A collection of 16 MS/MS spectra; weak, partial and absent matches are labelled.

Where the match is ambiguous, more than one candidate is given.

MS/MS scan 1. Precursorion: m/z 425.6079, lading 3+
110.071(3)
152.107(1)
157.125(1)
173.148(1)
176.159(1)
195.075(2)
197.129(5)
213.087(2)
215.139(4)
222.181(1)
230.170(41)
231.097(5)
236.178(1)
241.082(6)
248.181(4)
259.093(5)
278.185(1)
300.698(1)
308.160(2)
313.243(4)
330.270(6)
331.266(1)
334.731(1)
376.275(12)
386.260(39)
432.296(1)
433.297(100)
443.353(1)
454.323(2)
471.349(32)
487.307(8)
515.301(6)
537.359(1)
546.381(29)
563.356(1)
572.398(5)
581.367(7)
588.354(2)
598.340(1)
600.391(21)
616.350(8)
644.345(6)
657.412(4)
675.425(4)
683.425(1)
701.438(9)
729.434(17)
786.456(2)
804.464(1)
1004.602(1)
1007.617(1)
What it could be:
#1 LK[+229.1629]EEIGK[+229.1629], 99%
Modifications: a TMT 6/10/11-plex tag on K2 and a TMT 6/10/11-plex tag on K7 | Precursor error: +0.6 ppm | Neutral mass: 1273.802 Da | Residues the ladder does not order: none
Fragment annotation: 376.275 is y(1), 433.297 is y(2), 546.381 is y(3), 675.425 is y(4), 804.464 is y(5), 581.367 is y(6)(2+), 471.349 is b(2), 236.178 is b(2)(2+), 600.391 is b(3), 300.698 is b(3)(2+), 729.434 is b(4), 657.412 is y(4)-H2O, 786.456 is y(5)-H2O, 454.323 is b(2)-NH3, 443.353 is a(2), 572.398 is a(3), 701.438 is a(4), 231.097 is int(EE-CO), 241.082 is int(EE-H2O), 259.093 is int(EE), 487.307 is int(K[+229.1629]E), 598.340 is int(K[+229.1629]EE-H2O), 616.350 is int(K[+229.1629]EE), 230.170 is tag ion

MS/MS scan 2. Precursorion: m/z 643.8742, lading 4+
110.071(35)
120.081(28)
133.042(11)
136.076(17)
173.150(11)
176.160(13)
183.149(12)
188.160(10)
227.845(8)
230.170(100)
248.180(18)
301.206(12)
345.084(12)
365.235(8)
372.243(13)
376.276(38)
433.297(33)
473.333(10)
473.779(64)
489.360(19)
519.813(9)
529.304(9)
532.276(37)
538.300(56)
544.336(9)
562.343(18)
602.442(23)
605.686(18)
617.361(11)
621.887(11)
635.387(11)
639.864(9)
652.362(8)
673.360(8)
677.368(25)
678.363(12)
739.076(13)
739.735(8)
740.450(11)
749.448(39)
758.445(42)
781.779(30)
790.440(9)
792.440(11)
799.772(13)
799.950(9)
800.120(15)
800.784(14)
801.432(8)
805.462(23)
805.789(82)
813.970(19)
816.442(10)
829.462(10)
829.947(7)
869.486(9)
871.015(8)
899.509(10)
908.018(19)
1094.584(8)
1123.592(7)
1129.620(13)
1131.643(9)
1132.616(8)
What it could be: not identified
Neutral mass: 2571.468 Da

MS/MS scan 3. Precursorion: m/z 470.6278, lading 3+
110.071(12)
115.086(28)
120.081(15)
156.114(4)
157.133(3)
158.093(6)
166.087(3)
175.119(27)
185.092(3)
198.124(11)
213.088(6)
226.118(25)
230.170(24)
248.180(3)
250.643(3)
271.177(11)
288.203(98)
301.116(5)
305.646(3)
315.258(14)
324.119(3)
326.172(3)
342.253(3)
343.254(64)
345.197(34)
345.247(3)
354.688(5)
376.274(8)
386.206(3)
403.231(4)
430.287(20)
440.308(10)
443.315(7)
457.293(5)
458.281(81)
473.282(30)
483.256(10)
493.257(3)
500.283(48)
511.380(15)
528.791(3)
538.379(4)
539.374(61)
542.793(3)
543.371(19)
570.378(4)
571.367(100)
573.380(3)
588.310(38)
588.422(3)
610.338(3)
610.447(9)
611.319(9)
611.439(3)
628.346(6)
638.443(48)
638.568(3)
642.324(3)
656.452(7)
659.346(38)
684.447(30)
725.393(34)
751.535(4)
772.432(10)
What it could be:
#1 [+229.1629]-LPVVLAN[+0.9840]GQIR, 98%
Modifications: a TMT 6/10/11-plex tag on the N-terminus and deamidation on N7 | Precursor error: +0.8 ppm | Protein: IgGFc-binding protein (FCGBP, Q9Y6R7) | Neutral mass: 1408.862 Da | Residues the ladder does not order: G8-Q9
Fragment annotation: 175.119 is y(1), 288.203 is y(2), 473.282 is y(4), 588.310 is y(5), 659.346 is y(6), 772.432 is y(7), 343.254 is b(1), 440.308 is b(2), 539.374 is b(3), 638.443 is b(4), 158.093 is y(1)-NH3, 271.177 is y(2)-NH3, 642.324 is y(6)-NH3, 315.258 is a(1), 511.380 is a(3), 610.447 is a(4), 301.116 is int(N[+0.9840]GQ), 230.170 is tag ion

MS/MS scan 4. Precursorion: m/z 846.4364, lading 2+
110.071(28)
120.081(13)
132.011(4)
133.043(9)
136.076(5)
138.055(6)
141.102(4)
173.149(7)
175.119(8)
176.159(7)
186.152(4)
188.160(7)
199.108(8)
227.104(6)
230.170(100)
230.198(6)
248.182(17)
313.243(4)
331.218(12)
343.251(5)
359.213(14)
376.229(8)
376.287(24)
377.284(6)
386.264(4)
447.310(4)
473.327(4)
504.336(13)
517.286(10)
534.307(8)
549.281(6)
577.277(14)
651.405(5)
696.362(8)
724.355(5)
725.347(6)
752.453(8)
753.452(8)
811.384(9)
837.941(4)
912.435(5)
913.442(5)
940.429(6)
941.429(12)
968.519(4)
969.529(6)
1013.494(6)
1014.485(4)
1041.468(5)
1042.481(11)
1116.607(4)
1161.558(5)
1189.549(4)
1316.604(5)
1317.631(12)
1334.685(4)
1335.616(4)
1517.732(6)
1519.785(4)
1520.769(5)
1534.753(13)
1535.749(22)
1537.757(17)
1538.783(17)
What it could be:
#1 [+229.1629]-EW[+31.9898]FSETFQK[+229.1629], 90%
Modifications: a TMT 6/10/11-plex tag on the N-terminus, dioxidation on W2 and a TMT 6/10/11-plex tag on K9 | Precursor error: -1.5 ppm | Protein: Apolipoprotein C-I (APOC1, P02654) | Neutral mass: 1690.858 Da | Residues the ladder does not order: none
Fragment annotation: 504.336 is y(2), 651.405 is y(3), 752.453 is y(4), 968.519 is y(6), 359.213 is b(1), 577.277 is b(2), 724.355 is b(3), 811.384 is b(4), 940.429 is b(5), 1041.468 is b(6), 1316.604 is b(8), 331.218 is a(1), 549.281 is a(2), 696.362 is a(3), 912.435 is a(5), 120.081 is imm F, 230.170 is tag ion, 913.442 is a(5) isotope

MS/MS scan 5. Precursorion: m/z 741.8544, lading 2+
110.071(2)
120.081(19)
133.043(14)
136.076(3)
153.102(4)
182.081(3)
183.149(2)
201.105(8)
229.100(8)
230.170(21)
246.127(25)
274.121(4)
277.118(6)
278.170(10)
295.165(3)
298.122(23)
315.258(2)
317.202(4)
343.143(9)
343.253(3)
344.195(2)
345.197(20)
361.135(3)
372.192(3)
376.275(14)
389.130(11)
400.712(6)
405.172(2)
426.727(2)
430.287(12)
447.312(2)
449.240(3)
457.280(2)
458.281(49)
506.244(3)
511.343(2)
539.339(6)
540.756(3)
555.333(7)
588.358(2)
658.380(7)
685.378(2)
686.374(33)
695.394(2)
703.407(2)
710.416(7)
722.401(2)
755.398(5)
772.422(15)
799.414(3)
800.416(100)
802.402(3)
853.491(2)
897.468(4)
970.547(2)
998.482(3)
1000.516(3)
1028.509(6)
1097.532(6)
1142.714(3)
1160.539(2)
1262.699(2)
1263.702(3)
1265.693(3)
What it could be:
#1 [+229.1629]-DIPMNPMC[+57.0215]IY, 99%
Modifications: a TMT 6/10/11-plex tag on the N-terminus and carbamidomethylation on C8 | Precursor error: +1.5 ppm | Protein: Antithrombin-III (SERPINC1, P01008) | Neutral mass: 1481.694 Da | Residues the ladder does not order: none
Fragment annotation: 182.081 is y(1), 295.165 is y(2), 345.197 is b(1), 458.281 is b(2), 555.333 is b(3), 686.374 is b(4), 800.416 is b(5), 897.468 is b(6), 1028.509 is b(7), 317.202 is a(1), 430.287 is a(2), 658.380 is a(4), 772.422 is a(5), 1000.516 is a(7), 201.105 is int(PM-CO), 229.100 is int(PM), 246.127 is int(C[+57.0215]I-CO), 274.121 is int(C[+57.0215]I), 343.143 is int(PMN), 389.130 is int(PMC[+57.0215]), 133.043 is imm C(cam), 136.076 is imm Y, 230.170 is tag ion

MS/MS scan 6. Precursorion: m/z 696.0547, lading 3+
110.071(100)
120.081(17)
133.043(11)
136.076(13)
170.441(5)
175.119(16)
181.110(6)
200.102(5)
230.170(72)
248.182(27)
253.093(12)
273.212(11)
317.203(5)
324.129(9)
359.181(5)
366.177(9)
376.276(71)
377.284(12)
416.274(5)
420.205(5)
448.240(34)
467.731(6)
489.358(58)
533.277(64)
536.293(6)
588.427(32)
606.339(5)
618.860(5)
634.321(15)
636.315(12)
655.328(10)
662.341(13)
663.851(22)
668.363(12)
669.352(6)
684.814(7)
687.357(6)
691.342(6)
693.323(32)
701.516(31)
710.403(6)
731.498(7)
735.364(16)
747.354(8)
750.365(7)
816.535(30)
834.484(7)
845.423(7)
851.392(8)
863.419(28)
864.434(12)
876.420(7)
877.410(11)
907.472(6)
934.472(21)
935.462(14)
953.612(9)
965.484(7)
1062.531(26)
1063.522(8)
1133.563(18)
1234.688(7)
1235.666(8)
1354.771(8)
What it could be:
#1 [+229.1629]-W[+31.9898]WTQAQAHDLVIK[+229.1629], 90%
Modifications: a TMT 6/10/11-plex tag on the N-terminus, dioxidation on W1 and a TMT 6/10/11-plex tag on K13 | Precursor error: +0.5 ppm | Protein: Apolipoprotein L1 (APOL1, O14791) | Neutral mass: 2085.142 Da | Residues the ladder does not order: none
Fragment annotation: 376.276 is y(1), 489.358 is y(2), 588.427 is y(3), 701.516 is y(4), 816.535 is y(5), 953.612 is y(6), 448.240 is b(1), 634.321 is b(2), 735.364 is b(3), 863.419 is b(4), 934.472 is b(5), 1062.531 is b(6), 1133.563 is b(7), 693.323 is b(9)(2+), 845.423 is b(4)-H2O, 684.814 is b(9)-NH3(2+), 200.102 is int(QA), 253.093 is int(HD), 324.129 is int(AHD), 366.177 is int(HDL), 110.071 is imm H, 230.170 is tag ion

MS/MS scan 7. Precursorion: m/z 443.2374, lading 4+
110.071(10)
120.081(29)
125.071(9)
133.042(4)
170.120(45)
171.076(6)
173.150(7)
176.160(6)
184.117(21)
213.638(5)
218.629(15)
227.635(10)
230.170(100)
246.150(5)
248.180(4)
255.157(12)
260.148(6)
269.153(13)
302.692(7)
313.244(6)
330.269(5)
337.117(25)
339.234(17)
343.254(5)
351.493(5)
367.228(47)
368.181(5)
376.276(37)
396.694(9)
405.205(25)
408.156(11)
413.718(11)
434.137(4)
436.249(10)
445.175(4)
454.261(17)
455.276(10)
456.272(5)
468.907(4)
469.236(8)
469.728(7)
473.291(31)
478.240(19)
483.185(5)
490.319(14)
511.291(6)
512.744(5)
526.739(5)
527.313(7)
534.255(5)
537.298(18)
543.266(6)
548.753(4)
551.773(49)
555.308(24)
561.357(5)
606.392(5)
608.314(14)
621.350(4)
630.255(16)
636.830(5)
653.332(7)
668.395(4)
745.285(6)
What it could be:
#1 [+229.1629]-HSTIFENLANK[+229.1629] and a calcium ion in place of two protons (+37.947 Da), position not fixed by the fragments, 90%
Protein: Serotransferrin (TF, P02787) | Neutral mass: 1768.920 Da
Fragment annotation: 376.276 is y(1), 490.319 is y(2), 561.357 is y(3), 478.240 is y(6)(2+), 551.773 is y(7)(2+), 608.314 is y(8)(2+), 367.228 is b(1), 184.117 is b(1)(2+), 454.261 is b(2), 227.635 is b(2)(2+), 555.308 is b(3), 668.395 is b(4), 548.753 is b(7)(2+), 473.291 is y(2)-NH3, 469.236 is y(6)-H2O(2+), 469.728 is y(6)-NH3(2+), 543.266 is y(7)-NH3(2+), 436.249 is b(2)-H2O, 218.629 is b(2)-H2O(2+), 537.298 is b(3)-H2O, 269.153 is b(3)-H2O(2+), 339.234 is a(1), 527.313 is a(3), 110.071 is imm H, 120.081 is imm F, 230.170 is tag ion

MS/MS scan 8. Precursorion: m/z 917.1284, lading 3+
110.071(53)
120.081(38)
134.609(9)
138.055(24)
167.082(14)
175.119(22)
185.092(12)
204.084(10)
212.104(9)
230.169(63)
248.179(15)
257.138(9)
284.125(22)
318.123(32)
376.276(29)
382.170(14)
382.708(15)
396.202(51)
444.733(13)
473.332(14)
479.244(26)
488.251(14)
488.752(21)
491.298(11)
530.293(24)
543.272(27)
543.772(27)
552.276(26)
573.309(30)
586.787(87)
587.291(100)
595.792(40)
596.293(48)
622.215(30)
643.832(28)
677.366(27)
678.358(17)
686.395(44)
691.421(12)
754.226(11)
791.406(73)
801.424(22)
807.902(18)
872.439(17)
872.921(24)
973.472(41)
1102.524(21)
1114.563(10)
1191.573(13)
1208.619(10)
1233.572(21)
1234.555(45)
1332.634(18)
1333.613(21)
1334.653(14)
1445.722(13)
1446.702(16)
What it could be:
#1 [+229.1629]-YHFNPSQSILVMEGDDIGNINR via the M+1 peak, 99%
Modifications: a TMT 6/10/11-plex tag on the N-terminus | Protein: Calsyntenin-2 (CLSTN2, Q9H4D0) | Neutral mass: 2748.363 Da (M+1 peak) | Residues the ladder does not order: Y1-H2, G14-D15, G18-N21
Fragment annotation: 175.119 is y(1), 573.309 is y(5), 686.395 is y(6), 801.424 is y(7), 973.472 is y(9), 1102.524 is y(10), 1233.572 is y(11), 1332.634 is y(12), 1445.722 is y(13), 530.293 is b(2), 677.366 is b(3), 791.406 is b(4), 396.202 is b(4)(2+), 444.733 is b(5)(2+), 488.251 is b(6)(2+), 552.276 is b(7)(2+), 595.792 is b(8)(2+), 479.244 is b(6)-H2O(2+), 543.272 is b(7)-H2O(2+), 543.772 is b(7)-NH3(2+), 586.787 is b(8)-H2O(2+), 587.291 is b(8)-NH3(2+), 643.832 is b(9)-NH3(2+), 167.082 is int(PS-H2O), 185.092 is int(PS), 212.104 is int(NP), 110.071 is imm H, 120.081 is imm F, 230.169 is tag ion, 488.752 is b(6)(2+) isotope, 596.293 is b(8)(2+) isotope

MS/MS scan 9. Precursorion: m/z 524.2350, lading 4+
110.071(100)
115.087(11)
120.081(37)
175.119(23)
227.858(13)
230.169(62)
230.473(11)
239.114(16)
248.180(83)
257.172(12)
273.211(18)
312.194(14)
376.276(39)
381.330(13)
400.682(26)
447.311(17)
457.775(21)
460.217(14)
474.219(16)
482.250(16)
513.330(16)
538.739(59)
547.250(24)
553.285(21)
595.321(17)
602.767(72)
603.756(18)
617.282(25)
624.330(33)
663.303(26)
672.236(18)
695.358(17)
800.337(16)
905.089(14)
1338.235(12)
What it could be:
#1 [+229.1629]-DC[+57.0215]ASHFEQMAAASM[+15.9949]HR, 70%
Neutral mass: 2092.911 Da
Fragment annotation: 175.119 is y(1), 617.282 is y(5), 663.303 is b(4), 400.682 is b(5)(2+), 474.219 is b(6)(2+), 538.739 is b(7)(2+), 602.767 is b(8)(2+), 482.250 is y(4)-CH4SO, 553.285 is y(5)-CH4SO, 695.358 is y(7)-CH4SO, 110.071 is imm H, 120.081 is imm F, 230.169 is tag ion

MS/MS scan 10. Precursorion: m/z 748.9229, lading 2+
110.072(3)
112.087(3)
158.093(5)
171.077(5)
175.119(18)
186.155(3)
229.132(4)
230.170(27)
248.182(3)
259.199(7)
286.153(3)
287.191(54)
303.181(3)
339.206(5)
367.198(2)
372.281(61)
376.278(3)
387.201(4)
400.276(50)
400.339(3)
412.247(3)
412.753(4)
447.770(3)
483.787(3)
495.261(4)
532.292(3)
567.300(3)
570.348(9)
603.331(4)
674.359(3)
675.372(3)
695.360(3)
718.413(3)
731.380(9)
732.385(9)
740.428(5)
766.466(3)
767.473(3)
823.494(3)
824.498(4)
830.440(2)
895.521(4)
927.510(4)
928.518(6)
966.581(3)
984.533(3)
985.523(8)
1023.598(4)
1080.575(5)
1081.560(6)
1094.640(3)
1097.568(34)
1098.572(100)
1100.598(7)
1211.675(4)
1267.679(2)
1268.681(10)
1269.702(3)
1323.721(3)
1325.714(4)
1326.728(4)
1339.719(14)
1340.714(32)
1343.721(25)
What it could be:
#1 [+229.1629]-GIP[+15.9949]GPVGAAGATGAR, 90%
Modifications: a TMT 6/10/11-plex tag on the N-terminus and oxidation on P3 | Precursor error: +0.2 ppm | Protein: Collagen alpha-2(I) chain (COL1A2, P08123) | Neutral mass: 1495.831 Da | Residues the ladder does not order: G10-T12, G13-A14
Fragment annotation: 175.119 is y(1), 303.181 is y(3), 532.292 is y(6), 603.331 is y(7), 674.359 is y(8), 731.380 is y(9), 830.440 is y(10), 927.510 is y(11), 984.533 is y(12), 1097.568 is y(13), 287.191 is b(1), 400.276 is b(2), 570.348 is b(4), 766.466 is b(6), 823.494 is b(7), 158.093 is y(1)-NH3, 229.132 is y(2)-NH3, 286.153 is y(3)-NH3, 387.201 is y(4)-NH3, 259.199 is a(1), 372.281 is a(2), 171.077 is int(P[+15.9949]G), 367.198 is int(P[+15.9949]GPV), 112.087 is imm R-NH3, 230.170 is tag ion

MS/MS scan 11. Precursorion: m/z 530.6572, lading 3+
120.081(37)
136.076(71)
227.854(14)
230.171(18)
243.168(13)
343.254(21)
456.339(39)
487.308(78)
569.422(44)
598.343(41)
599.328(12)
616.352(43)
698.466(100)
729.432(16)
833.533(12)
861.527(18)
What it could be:
#1 [+229.1629]-LLLEYLEE[-18.0106]K[+229.1629], 85%
Modifications: a TMT 6/10/11-plex tag on the N-terminus, dehydration on E8 and a TMT 6/10/11-plex tag on K9 | Precursor error: +1.0 ppm | Protein: Glutathione S-transferase class-mu 26 kDa isozyme (P08515) | Neutral mass: 1588.950 Da | Residues the ladder does not order: E8-K9
Fragment annotation: 487.308 is y(2), 616.352 is y(3), 729.432 is y(4), 343.254 is b(1), 456.339 is b(2), 569.422 is b(3), 698.466 is b(4), 861.527 is b(5), 598.343 is y(3)-H2O, 599.328 is y(3)-NH3, 833.533 is a(5), 136.076 is imm Y, 230.171 is tag ion

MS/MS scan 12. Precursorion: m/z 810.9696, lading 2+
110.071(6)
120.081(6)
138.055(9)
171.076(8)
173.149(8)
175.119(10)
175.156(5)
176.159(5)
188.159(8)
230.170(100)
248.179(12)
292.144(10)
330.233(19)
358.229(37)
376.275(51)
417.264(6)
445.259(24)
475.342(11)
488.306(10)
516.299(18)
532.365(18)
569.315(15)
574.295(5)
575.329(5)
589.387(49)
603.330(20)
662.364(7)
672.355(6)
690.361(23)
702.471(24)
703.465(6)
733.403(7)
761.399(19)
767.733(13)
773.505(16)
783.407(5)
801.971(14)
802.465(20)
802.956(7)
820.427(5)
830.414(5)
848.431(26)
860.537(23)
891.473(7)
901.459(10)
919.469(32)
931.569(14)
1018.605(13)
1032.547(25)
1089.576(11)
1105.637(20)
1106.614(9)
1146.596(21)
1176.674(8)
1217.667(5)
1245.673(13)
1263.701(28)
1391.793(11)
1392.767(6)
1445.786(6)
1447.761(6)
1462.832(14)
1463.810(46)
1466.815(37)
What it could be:
#1 [+229.1629]-QSASSASALGGVK[+229.1629], 99%
Modifications: a TMT 6/10/11-plex tag on the N-terminus and a TMT 6/10/11-plex tag on K13 | Precursor error: -0.1 ppm | Protein: Cathepsin D (CTSD, P07339) | Neutral mass: 1619.925 Da | Residues the ladder does not order: none
Fragment annotation: 376.275 is y(1), 475.342 is y(2), 532.365 is y(3), 589.387 is y(4), 702.471 is y(5), 773.505 is y(6), 860.537 is y(7), 931.569 is y(8), 1018.605 is y(9), 1105.637 is y(10), 1176.674 is y(11), 1263.701 is y(12), 358.229 is b(1), 445.259 is b(2), 516.299 is b(3), 603.330 is b(4), 690.361 is b(5), 761.399 is b(6), 848.431 is b(7), 919.469 is b(8), 1032.547 is b(9), 1089.576 is b(10), 1146.596 is b(11), 1245.673 is b(12), 672.355 is b(5)-H2O, 830.414 is b(7)-H2O, 901.459 is b(8)-H2O, 330.233 is a(1), 417.264 is a(2), 488.306 is a(3), 662.364 is a(5), 733.403 is a(6), 891.473 is a(8), 1217.667 is a(12), 801.971 is precursor-H2O(2+), 802.465 is precursor-NH3(2+), 230.170 is tag ion

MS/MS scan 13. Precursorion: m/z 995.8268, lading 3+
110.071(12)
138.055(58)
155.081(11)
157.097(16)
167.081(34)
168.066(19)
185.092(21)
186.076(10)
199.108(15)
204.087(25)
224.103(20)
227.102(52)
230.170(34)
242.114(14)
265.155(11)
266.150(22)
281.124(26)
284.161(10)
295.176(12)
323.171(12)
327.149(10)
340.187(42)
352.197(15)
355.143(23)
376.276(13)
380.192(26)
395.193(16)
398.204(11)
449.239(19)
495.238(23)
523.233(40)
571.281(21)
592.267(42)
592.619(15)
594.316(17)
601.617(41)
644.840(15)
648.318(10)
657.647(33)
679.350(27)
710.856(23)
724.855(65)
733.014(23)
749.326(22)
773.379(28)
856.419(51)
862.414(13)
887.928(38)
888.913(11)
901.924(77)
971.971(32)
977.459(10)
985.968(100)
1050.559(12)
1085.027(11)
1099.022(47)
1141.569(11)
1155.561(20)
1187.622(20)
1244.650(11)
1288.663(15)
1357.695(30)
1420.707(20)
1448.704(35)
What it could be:
#1 [+229.1629]-SC[+57.0215]DK[+229.1629]THTC[+57.0215]PPC[+57.0215]PAPELLGGPSVF, 99%
Modifications: a TMT 6/10/11-plex tag on the N-terminus, carbamidomethylation on C2, a TMT 6/10/11-plex tag on K4, carbamidomethylation on C8 and carbamidomethylation on C11 | Precursor error: -0.5 ppm | Neutral mass: 2984.459 Da | Residues the ladder does not order: S1-T5, P10-C11, P12-A13, P14-E15, L17-G19, P20-S21, V22-F23
Fragment annotation: 265.155 is y(2), 449.239 is y(4), 1050.559 is b(5), 1187.622 is b(6), 594.316 is b(6)(2+), 1288.663 is b(7), 644.840 is b(7)(2+), 1448.704 is b(8), 724.855 is b(8)(2+), 773.379 is b(9)(2+), 901.924 is b(11)(2+), 985.968 is b(13)(2+), 1099.022 is b(15)(2+), 1155.561 is b(16)(2+), 977.459 is b(13)-NH3(2+), 1420.707 is a(8), 224.103 is int(GPS-H2O), 242.114 is int(GPS), 266.150 is int(PAP), 284.161 is int(PSV), 340.187 is int(PEL), 355.143 is int(C[+57.0215]PP), 395.193 is int(PAPE), 523.233 is int(PPC[+57.0215]PA), 110.071 is imm H, 230.170 is tag ion

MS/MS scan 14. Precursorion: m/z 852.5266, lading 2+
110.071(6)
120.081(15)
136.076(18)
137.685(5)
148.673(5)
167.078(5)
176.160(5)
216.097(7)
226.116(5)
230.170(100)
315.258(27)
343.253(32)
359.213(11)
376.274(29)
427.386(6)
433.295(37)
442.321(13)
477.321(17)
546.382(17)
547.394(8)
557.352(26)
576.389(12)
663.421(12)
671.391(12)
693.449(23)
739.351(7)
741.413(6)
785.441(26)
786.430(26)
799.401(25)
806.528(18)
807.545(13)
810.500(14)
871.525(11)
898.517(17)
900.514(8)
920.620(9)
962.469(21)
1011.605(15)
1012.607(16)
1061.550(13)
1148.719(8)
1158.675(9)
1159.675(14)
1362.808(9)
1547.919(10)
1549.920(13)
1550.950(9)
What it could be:
#1 [+229.1629]-IVDNNILFLGK[+229.1629], 99%
Modifications: a TMT 6/10/11-plex tag on the N-terminus and a TMT 6/10/11-plex tag on K11 | Precursor error: -0.1 ppm | Protein: Plasma serine protease inhibitor (SERPINA5, P05154) | Neutral mass: 1703.039 Da | Residues the ladder does not order: none
Fragment annotation: 376.274 is y(1), 433.295 is y(2), 546.382 is y(3), 693.449 is y(4), 806.528 is y(5), 343.253 is b(1), 442.321 is b(2), 557.352 is b(3), 671.391 is b(4), 785.441 is b(5), 898.517 is b(6), 1011.605 is b(7), 1158.675 is b(8), 315.258 is a(1), 120.081 is imm F, 230.170 is tag ion, 1012.607 is b(7) isotope

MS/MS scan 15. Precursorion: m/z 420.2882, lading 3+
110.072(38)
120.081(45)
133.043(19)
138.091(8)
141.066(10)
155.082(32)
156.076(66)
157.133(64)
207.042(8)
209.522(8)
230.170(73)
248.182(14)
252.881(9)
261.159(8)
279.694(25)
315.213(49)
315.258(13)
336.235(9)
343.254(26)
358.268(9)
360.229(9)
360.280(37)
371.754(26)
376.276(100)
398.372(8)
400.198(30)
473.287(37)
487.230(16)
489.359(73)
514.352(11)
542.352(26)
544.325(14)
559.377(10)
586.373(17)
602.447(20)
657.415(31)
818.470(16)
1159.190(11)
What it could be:
#1 K[+229.1629]DIALLK[+229.1629], 70%
#2 [+229.1629]-KDIALLK[+229.1629], 15%
Same sequence; the site is what is uncertain.
Neutral mass: 1257.843 Da
Fragment annotation (top candidate): 376.276 is y(1), 489.359 is y(2), 602.447 is y(3), 473.287 is b(2), 586.373 is b(3), 657.415 is b(4), 358.268 is y(1)-H2O, 230.170 is tag ion

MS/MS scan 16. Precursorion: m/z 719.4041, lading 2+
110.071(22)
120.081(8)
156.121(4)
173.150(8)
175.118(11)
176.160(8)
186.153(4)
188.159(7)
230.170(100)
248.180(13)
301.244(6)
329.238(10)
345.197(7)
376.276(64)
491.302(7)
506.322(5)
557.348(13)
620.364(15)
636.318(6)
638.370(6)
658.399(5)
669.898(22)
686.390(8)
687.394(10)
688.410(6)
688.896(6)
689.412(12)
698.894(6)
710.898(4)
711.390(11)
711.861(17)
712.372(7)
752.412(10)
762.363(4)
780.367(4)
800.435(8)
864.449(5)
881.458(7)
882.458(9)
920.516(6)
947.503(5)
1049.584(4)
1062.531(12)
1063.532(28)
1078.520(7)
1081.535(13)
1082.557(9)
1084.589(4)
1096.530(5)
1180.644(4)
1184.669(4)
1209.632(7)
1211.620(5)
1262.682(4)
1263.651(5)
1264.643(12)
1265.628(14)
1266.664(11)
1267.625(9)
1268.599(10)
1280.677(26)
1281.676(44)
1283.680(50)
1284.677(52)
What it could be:
#1 [+229.1629]-VK[+100.0160]ENFDK[+229.1629], 90%
Modifications: a TMT 6/10/11-plex tag on the N-terminus, succinylation on K2 and a TMT 6/10/11-plex tag on K7 | Precursor error: +1.4 ppm | Neutral mass: 1436.794 Da | Residues the ladder does not order: none
Fragment annotation: 376.276 is y(1), 491.302 is y(2), 638.370 is y(3), 752.412 is y(4), 881.458 is y(5), 329.238 is b(1), 557.348 is b(2), 686.390 is b(3), 800.435 is b(4), 947.503 is b(5), 1062.531 is b(6), 620.364 is y(3)-H2O, 301.244 is a(1), 658.399 is a(3), 120.081 is imm F, 230.170 is tag ion

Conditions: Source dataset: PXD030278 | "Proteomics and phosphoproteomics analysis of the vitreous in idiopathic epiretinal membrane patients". The origin of the sample is Homo sapiens. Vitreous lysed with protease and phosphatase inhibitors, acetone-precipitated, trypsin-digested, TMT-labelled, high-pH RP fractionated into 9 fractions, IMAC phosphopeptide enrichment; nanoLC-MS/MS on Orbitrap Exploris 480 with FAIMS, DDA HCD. Peptides were generated by digestion with trypsin. The spectra come from Orbitrap Exploris 480, and fragmentation was by HCD.